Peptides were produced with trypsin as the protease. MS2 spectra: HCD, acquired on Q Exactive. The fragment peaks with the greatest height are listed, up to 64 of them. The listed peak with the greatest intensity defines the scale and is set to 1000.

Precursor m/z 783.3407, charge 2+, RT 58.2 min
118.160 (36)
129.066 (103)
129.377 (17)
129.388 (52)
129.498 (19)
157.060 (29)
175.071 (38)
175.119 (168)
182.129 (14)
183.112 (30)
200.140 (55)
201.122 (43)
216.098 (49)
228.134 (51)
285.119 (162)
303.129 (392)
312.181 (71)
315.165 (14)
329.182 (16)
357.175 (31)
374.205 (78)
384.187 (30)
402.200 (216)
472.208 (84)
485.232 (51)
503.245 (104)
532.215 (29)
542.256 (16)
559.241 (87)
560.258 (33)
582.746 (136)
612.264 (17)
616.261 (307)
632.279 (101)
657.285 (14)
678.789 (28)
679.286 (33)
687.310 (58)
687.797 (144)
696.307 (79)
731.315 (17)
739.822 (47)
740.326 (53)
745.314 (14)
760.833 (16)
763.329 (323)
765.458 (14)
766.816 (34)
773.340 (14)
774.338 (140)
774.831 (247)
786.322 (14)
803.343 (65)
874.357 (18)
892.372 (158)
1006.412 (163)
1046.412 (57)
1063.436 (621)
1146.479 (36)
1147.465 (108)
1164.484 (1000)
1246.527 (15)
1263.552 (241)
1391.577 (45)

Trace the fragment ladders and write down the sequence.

The precursor, m/z 783.3407 with charge state 2+, has neutral mass 1564.667 Da.

The y series is read from the C-terminus and starts from water plus a proton (19.018):
y1 175.119: +156.101 = R
y2 312.181: +137.062 = H
y3 472.208: +160.027 = C(+57.02)
y4 559.241: +87.033 = S
y5 616.261: +57.020 = G
y6 763.329: +147.068 = F
y7 892.372: +129.043 = E
y8 1006.412: +114.040 = N
y9 1063.436: +57.024 = G
y10 1164.484: +101.048 = T
y11 1263.552: +99.068 = V
Step from the last y ion to MH+: 302.12 = a stretch of undetermined residues

Take a proton (1.007) as the start and read the b series from the N-terminus:
b2 175.071: +174.064 = tentatively S + S
b3 303.129: +128.058 = Q
b4 402.200: +99.071 = V
b5 503.245: +101.045 = T

Partial sequence: [174.064 Da]QVTGNEFGSC[Carbamidomethyl]HR.

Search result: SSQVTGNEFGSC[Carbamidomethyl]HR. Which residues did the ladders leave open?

174.064: SS, 174.064 by calculation
Whole peptide: calculated 1564.669 Da, measured 1564.667.

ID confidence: 0.99
Fragment ions:
175.119  y1+
312.181  y2+
472.208  y3+
559.241  y4+
616.261  y5+
763.329  y6+
892.372  y7+
1006.412  y8+
1063.436  y9+
1164.484  y10+
582.746  y10++
1263.552  y11+
632.279  y11++
696.307  y12++
739.822  y13++
175.071  b2+
303.129  b3+
402.200  b4+
503.245  b5+
745.314  y6-H2O+
874.357  y7-H2O+
1046.412  y9-NH3+
1146.479  y10-H2O+
1147.465  y10-NH3+
1246.527  y11-NH3+
687.310  y12-H2O++
687.797  y12-NH3++
731.315  y13-NH3++
157.060  b2-H2O+
285.119  b3-H2O+
384.187  b4-H2O+
485.232  b5-H2O+
542.256  b6-H2O+
657.285  b7-NH3+
786.322  b8-NH3+
374.205  a4+
774.338  parent-H2O++
774.831  parent-NH3++
183.112  int. VT-H2O
200.140  int. QV-CO
201.122  int. VT
216.098  int. SQ
228.134  int. QV
315.165  int. SQV
329.182  int. QVT
740.326  y13++ isotope